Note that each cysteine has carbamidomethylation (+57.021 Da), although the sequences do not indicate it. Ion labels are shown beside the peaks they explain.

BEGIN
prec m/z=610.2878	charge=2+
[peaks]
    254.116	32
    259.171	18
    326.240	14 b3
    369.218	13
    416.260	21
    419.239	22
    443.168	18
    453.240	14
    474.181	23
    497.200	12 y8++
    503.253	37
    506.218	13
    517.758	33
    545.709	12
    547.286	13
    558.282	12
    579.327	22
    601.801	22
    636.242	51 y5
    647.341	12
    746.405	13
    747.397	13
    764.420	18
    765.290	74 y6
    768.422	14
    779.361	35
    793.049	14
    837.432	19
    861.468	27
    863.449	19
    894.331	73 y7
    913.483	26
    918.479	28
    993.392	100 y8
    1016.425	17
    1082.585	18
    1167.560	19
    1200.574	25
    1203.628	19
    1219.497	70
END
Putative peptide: LLVEEGCEDR (good)
Modifications: only the fixed ones
Precursor error: +4.9 ppm
Matched intensity: 31%
Cleavages seen: 4 of 9
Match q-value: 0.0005
Protein match: N-acetyltaurine hydrolase (PTER, Q96BW5)
Protein positions: 283-292
Neutral mass: 1218.561 Da

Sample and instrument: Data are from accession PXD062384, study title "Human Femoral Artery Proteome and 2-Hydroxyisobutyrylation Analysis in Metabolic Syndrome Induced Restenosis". The biological material was derived from Homo sapiens. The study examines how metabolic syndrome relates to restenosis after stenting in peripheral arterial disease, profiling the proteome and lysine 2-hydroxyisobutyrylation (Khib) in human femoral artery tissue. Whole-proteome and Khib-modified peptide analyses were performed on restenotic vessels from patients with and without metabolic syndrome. The digest was prepared with trypsin. Instrument: timsTOF Pro. Processing: isotope clusters collapsed and converted to charge 1; other peaks left as measured.